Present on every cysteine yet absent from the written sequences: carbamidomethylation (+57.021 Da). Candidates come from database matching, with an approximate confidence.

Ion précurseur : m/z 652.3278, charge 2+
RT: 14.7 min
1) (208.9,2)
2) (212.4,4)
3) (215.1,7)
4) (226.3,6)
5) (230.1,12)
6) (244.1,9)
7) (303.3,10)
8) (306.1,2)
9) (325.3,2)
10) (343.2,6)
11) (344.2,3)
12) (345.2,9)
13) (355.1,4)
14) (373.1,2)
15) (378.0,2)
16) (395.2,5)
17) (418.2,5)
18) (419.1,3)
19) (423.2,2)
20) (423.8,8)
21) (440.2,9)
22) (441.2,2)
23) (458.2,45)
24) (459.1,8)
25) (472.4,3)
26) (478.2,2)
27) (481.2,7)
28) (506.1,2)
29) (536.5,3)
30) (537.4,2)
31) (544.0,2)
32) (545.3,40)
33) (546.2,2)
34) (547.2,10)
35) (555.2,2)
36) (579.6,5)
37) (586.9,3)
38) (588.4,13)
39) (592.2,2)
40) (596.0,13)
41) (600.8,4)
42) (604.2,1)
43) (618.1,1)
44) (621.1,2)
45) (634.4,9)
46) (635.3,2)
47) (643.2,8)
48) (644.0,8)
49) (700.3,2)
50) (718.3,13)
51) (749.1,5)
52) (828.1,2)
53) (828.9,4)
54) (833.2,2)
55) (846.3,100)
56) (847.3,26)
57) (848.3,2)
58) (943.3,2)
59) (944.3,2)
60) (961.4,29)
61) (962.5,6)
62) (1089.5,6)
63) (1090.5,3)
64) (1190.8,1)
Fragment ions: {"303.3": "y2 +RK", "418.2": "y3 +D", "547.2": "y4 +E", "846.3": "y7 +PSD", "423.8": "y7²⁺", "961.4": "y8 +D", "481.2": "y8²⁺", "1089.5": "y9 +K", "545.3": "y9²⁺", "596.0": "y10²⁺ +T", "215.1": "b2 +LT", "343.2": "b3 +K", "458.2": "b4 +D", "943.3": "y8-H2O", "944.3": "y8-NH3", "325.3": "b3-H2O", "440.2": "b4-H2O", "459.1": "b4+i", "847.3": "y7+i", "962.5": "y8+i", "1090.5": "y9+i"}
Proposed peptide: LTKDPSDEDRK, almost certain, 99%
Modifications: none; Protein: Flotillin-like protein FloA (floA, P54466); Taxon: Bacillus subtilis; Observed mass: 1302.641 Da; Order taken from the database: P5-D7, R10-K11

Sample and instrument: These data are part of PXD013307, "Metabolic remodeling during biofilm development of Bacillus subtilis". The sample was obtained from Bacillus subtilis subsp. subtilis NCIB 3610 = ATCC 6051 = DSM 10. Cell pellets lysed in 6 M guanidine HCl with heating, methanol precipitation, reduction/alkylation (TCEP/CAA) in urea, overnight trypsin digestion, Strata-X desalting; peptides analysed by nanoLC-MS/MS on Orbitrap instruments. Experimental condition: strain: NCIB 3610; material: pellicle biofilm cells; time: 28 h. Proteolysis: trypsin. Method used for fragmentation: HCD. Expect fragment mass errors of up to 0.5 m/z.